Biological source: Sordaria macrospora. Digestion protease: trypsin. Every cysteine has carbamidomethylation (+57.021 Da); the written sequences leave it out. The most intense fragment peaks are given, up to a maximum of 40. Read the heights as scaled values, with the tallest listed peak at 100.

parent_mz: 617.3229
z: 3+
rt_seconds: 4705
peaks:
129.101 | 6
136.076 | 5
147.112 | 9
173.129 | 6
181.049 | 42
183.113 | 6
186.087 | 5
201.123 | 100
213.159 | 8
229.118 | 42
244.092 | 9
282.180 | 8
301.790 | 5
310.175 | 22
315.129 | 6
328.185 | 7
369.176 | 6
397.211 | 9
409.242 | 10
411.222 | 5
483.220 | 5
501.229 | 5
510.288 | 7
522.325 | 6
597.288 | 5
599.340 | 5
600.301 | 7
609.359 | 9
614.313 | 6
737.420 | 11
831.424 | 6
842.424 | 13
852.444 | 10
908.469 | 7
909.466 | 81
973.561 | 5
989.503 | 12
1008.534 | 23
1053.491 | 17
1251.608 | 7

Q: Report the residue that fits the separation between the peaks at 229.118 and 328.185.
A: Gap of 99.067 observed, consistent with residue mass 99.068 for valine (V).

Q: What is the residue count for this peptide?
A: 17 residues.

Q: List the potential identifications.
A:
#1 DIVSLANEVGDQSLVYK [very strong, 99%]

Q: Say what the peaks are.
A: y(1)-H2O 129.10, imm(Y) 136.08, y(1) 147.11, int. AN 186.09, a(2) 201.12, int. IV 213.16, b(2) 229.12, int. NE 244.09, y(2) 310.18, int. ANE 315.13, b(3) 328.19, b(4)-H2O 397.21, y(3) 409.24, b(5)-H2O 510.29, y(4) 522.33, b(6) 599.34, y(5) 609.36, y(6) 737.42, b(8) 842.42, y(7) 852.44, y(8) 909.47, y(9) 1008.53, y(11) 1251.61

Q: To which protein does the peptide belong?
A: ECM29 protein (SMACR_01454, A0A8S8ZUE5), residues 1057 to 1073.

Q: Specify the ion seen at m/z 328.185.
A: The peak at m/z 328.185 belongs to b(3), i.e. the first 3 residues (DIV), charge 1+.